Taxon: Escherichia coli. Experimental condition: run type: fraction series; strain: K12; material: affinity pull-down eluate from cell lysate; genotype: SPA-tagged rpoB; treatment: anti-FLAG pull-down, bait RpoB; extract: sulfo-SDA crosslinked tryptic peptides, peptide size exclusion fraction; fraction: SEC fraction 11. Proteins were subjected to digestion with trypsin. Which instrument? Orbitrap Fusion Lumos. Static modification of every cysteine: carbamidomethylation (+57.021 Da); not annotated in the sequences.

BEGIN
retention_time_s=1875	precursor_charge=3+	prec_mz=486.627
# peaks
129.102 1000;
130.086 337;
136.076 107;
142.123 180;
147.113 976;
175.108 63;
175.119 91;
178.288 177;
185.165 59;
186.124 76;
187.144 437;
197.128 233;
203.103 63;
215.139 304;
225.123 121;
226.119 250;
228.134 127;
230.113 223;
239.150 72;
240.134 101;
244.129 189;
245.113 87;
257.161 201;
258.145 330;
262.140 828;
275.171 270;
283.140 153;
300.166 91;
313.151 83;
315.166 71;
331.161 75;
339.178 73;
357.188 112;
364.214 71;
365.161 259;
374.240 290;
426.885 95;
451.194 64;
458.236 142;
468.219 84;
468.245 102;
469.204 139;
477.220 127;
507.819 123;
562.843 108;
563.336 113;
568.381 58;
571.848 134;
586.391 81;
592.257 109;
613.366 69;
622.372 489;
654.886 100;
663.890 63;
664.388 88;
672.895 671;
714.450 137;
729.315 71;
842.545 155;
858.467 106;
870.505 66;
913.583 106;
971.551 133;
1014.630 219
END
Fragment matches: 147.113 y1, 275.171 y2, 374.240 y3, 586.391 y5, 714.450 y6, 842.545 y7, 913.583 y8, 1014.630 y9, 507.819 y9++, 571.848 y10++, 622.372 y11++, 672.895 y12++, 215.139 b2, 971.551 b9, 129.102 y1-H2O, 130.086 y1-NH3, 257.161 y2-H2O, 258.145 y2-NH3, 562.843 y10-H2O++, 563.336 y10-NH3++, 613.366 y11-H2O++, 663.890 y12-H2O++, 664.388 y12-NH3++, 197.128 b2-H2O, 187.144 a2, 175.108 int. TT-CO, 203.103 int. TT, 228.134 int. QV, 230.113 int. TQ, 313.151 int. TTQ-H2O, 331.161 int. TTQ
Peptide: ITTQTAKQVIVQK (confidence 99%)
Modifications: none | Chemical formula: C64H116N18O20 | Matched intensity: 63% | Bond coverage: 12 of 12 | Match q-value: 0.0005 | Source protein: Transcription termination/antitermination protein NusA (nusA, P0AFF8) | Position in protein: 105-117 | Taxon: Escherichia coli | Measured neutral mass: 1456.859 Da